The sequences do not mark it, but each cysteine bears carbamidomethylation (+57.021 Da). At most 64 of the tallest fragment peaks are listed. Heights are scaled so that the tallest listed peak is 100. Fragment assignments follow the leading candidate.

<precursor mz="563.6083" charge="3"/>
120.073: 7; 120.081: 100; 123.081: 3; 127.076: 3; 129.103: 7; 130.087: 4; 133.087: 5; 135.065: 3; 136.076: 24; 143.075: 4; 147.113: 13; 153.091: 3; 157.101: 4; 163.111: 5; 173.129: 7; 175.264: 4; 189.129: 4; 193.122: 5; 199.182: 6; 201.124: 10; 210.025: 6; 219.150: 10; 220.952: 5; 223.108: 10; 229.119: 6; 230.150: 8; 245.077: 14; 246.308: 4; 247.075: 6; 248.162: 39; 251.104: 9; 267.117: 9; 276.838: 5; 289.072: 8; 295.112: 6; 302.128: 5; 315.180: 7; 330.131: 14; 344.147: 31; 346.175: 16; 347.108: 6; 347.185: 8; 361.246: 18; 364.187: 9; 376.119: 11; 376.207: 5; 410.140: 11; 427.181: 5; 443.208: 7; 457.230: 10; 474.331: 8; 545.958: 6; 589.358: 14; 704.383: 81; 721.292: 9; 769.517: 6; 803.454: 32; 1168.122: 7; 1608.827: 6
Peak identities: y(1) +K at 147.11, y(2) +T at 248.16, y(3) +L at 361.25, y(4) +L at 474.33, y(5) +D at 589.36, y(6) +D at 704.38, y(7) +V at 803.45, b(2) +LS at 201.12, b(3) +Y at 364.19, y(1)-H2O at 129.10, y(1)-NH3 at 130.09, y(2)-H2O at 230.15, b(3)-H2O at 346.18, b(6)-H2O at 721.29, a(2) at 173.13, int(SY-CO) at 223.11, int(DL) at 229.12, int(DE) at 245.08, int(MD) at 247.08, int(SY) at 251.10, int(YM-CO) at 267.12, int(YM) at 295.11, int(VDD) at 330.13, int(DDL) at 344.15, int(MDE) at 376.12, int(YMD) at 410.14, int(DDLL) at 457.23, imm. F at 120.08, imm. Y at 136.08
Suggested sequence: LSYMDEFVDDLLTK, probability 99%
PTMs: none
Elemental formula: C76H117N15O26S
Explained intensity: 77%
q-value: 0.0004
Organism: Gibberella zeae

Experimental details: Sample from Fusarium graminearum. Enzyme: trypsin. The mass spectrometer used for acquisition was Q Exactive.